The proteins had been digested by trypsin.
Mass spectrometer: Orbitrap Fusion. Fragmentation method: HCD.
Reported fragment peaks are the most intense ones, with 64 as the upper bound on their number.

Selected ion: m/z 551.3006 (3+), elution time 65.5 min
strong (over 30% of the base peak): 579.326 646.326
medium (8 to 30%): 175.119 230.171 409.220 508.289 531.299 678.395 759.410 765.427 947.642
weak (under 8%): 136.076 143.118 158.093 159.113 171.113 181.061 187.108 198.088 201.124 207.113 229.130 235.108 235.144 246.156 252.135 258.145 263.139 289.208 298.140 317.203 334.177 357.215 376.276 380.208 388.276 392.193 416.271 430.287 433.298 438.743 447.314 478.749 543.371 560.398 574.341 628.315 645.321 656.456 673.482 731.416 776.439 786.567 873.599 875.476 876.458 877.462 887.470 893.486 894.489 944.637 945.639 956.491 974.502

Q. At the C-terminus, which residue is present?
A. The residue is arginine (R).

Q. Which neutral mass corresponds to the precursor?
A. Mass (neutral) 1650.880 Da, computed as (m/z − 1.00728) × 3.

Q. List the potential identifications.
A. (+229.16)-SVDDLQSVAVYAR (99%)

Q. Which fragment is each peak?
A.
  136.076 immonium Y
  143.118 internal VA-CO
  158.093 y1-NH3
  159.113 internal SV-CO
  171.113 internal VA
  175.119 y1
  187.108 internal SV
  207.113 internal YA-CO
  229.130 y2-NH3
  230.171 tag ion
  235.108 internal YA
  235.144 internal VY-CO
  246.156 y2
  258.145 internal SVA
  263.139 internal VY
  289.208 a1
  317.203 b1
  334.177 internal AVY
  357.215 internal SVAV
  388.276 a2
  392.193 y3-NH3
  409.220 y3
  416.271 b2
  508.289 y4
  531.299 b3
  579.326 y5
  628.315 b4-H2O
  646.326 b4
  678.395 y6
  731.416 a5
  759.410 b5
  765.427 y7
  875.476 y8-H2O
  876.458 y8-NH3
  877.462 y8-NH3 iso1
  887.470 b6
  893.486 y8
  894.489 y8 iso1
  956.491 b7-H2O
  974.502 b7

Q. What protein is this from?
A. Phenoloxidase 2 (PPO2, Q9V521), residues 104 to 116.

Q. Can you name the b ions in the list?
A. b1, b2, b3, b4, b5, b6 and b7.